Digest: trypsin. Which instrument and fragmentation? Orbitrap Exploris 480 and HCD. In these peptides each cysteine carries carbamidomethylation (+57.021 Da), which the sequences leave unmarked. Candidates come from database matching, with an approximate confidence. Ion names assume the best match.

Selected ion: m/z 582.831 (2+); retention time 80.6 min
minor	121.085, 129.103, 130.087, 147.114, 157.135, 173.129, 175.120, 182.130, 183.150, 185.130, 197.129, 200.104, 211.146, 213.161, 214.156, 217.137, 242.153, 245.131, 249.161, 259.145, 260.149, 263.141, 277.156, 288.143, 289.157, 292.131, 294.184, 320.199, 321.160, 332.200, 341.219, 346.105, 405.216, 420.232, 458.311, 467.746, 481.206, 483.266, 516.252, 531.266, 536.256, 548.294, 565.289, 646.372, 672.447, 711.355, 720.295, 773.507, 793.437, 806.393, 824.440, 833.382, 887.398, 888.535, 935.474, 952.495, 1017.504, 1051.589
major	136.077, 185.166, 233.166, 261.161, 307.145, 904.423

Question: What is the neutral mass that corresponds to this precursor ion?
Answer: It comes to 1163.647 Da, via (m/z − 1.00728) × 2.

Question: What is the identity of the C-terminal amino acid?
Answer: Lysine, written K.

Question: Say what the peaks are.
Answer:
a2 185.17
Y immonium 136.08
y2 307.15
y1-H2O 129.10
y5 711.36
y1 147.11
y6 824.44
y3 420.23
b2 213.16
internal-QLY 405.22
y7 952.50
y7-NH3 935.47
y1-NH3 130.09
b3 341.22
y4 548.29
y4-NH3 531.27

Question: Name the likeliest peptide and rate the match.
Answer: VLQLYQICK - near certain

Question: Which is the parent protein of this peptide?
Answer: Dynein heavy chain, cytoplasmic (A0A8R2M4E9), residues 2217 to 2225 (shared; other genes: 4).

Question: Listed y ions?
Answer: y1, y2, y3, y4, y5, y6 and y7.

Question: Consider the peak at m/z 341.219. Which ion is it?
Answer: mz=341.219; ion=b3; description=the first 3 residues (VLQ), charge 1+

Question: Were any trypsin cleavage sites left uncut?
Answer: There are none.